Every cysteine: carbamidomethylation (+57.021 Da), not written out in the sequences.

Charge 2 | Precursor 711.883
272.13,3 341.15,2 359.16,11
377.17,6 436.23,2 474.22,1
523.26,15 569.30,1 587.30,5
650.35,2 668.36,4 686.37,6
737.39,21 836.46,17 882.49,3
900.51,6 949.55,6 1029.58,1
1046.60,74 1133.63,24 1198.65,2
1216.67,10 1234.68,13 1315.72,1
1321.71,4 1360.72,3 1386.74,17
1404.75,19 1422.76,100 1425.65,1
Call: TSTSPIVK(+86.04)SFNR
Assignment confidence: 90%
Modified residues: hydroxyisobutyrylation on K8
Monoisotopic mass: 1421.7514 Da
Order not fixed by the main ion series: F10-R12
Interpreted peaks: 436.23 is y(3); 523.26 is y(4); 737.39 is y(5); 836.46 is y(6); 949.55 is y(7); 1046.60 is y(8); 1133.63 is y(9); 1234.68 is y(10); 1321.71 is y(11); 377.17 is b(4); 474.22 is b(5); 587.30 is b(6); 686.37 is b(7); 900.51 is b(8); 1029.58 is y(8)-NH3; 1216.67 is y(10)-H2O; 272.13 is b(3)-H2O; 359.16 is b(4)-H2O; 569.30 is b(6)-H2O; 668.36 is b(7)-H2O; 882.49 is b(8)-H2O; 1422.76 is precursor

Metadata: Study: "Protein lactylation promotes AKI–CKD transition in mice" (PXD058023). Source organism: Mus musculus. Conditions of this sample: material: kidney. The sample was digested using trypsin. Mass spectrometer: timsTOF Pro. Peaks come from MaxQuant's processed lists, in which most multiply charged fragments are given as 1+.